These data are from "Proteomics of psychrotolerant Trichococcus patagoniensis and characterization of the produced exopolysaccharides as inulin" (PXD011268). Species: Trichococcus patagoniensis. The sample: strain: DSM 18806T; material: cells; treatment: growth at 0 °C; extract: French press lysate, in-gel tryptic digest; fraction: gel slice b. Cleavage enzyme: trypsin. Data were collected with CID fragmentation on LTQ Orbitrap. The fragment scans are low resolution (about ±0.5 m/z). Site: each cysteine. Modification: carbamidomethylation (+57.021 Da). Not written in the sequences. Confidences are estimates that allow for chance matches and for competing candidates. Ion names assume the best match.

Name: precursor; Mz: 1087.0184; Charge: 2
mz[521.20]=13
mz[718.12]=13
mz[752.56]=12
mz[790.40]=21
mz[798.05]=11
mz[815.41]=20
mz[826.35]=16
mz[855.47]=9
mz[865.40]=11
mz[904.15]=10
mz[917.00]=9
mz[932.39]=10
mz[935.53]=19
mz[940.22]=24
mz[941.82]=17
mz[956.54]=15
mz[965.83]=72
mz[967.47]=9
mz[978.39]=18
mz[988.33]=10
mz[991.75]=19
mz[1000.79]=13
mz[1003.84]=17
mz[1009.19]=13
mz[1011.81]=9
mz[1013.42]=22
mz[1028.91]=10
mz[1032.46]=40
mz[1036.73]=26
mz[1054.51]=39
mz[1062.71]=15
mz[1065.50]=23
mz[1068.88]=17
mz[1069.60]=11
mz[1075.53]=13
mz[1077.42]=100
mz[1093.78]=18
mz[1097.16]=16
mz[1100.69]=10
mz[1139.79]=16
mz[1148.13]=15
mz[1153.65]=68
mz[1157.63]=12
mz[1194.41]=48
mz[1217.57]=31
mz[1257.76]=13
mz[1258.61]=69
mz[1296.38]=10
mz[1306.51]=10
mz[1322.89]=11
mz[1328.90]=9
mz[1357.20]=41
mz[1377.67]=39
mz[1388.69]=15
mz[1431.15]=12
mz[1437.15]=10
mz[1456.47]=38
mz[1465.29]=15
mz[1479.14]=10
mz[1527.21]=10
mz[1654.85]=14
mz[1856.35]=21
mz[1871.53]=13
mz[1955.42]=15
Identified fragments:
| m/z | ion |
|---|---|
| 790.40 | y(7) |
| 978.39 | y(9) +GM |
| 1194.41 | y(11) +TD |
| 1357.20 | y(12) +Y |
| 1456.47 | y(13) +V |
| 965.83 | y(17)++ |
First choice: ELPETFVYTDGMNVMEVAK - 99%
Mods: none
Formula: C96H149N21O32S2
Calculated mass: 2172.0119 Da
Intensity explained: 18%
Cleavages seen: 6 of 18
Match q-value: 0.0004
Protein match: Translation initiation factor IF-2 (infB, A0A2T5IKA0)
Organism: Trichococcus patagoniensis
Precursor neutral mass: 2172.022 Da